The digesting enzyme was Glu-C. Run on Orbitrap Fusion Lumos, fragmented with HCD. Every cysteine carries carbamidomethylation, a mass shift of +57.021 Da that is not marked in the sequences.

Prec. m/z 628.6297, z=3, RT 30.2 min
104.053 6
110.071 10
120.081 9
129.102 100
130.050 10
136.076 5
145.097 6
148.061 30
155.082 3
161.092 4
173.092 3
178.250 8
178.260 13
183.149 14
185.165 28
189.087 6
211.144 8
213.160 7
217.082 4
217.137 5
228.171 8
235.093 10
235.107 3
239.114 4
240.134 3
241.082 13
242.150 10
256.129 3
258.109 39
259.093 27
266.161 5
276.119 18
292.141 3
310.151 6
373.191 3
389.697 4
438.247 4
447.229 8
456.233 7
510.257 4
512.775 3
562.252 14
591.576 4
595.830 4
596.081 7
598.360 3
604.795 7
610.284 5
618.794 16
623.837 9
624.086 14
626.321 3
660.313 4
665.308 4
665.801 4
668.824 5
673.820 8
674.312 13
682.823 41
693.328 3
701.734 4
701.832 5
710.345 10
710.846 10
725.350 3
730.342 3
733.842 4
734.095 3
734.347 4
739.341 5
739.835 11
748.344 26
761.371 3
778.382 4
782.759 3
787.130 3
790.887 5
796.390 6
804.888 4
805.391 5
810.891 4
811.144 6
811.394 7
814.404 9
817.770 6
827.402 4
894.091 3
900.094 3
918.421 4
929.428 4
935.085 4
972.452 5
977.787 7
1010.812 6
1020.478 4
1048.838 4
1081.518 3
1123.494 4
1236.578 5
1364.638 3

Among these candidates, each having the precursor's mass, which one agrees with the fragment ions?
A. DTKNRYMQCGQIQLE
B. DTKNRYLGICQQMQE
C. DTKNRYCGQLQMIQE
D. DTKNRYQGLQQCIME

Option C.

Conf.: 99%
What each peak is: 148.06 -> y1 | 276.12 -> y2 | 217.08 -> b2 | 173.09 -> b3++ | 778.38 -> b6 | 389.70 -> b6++ | 1123.49 -> b9 | 562.25 -> b9++ | 1236.58 -> b10 | 618.79 -> b10++ | 1364.64 -> b11 | 682.82 -> b11++ | 748.34 -> b12++ | 804.89 -> b13++ | 130.05 -> y1-H2O | 258.11 -> y2-H2O | 259.09 -> y2-NH3 | 610.28 -> b10-NH3++ | 673.82 -> b11-H2O++ | 674.31 -> b11-NH3++ | 739.34 -> b12-H2O++ | 739.84 -> b12-NH3++ | 189.09 -> a2 | 373.19 -> int. LQM | 104.05 -> M immonium | 136.08 -> Y immonium | 805.39 -> b13++ 13C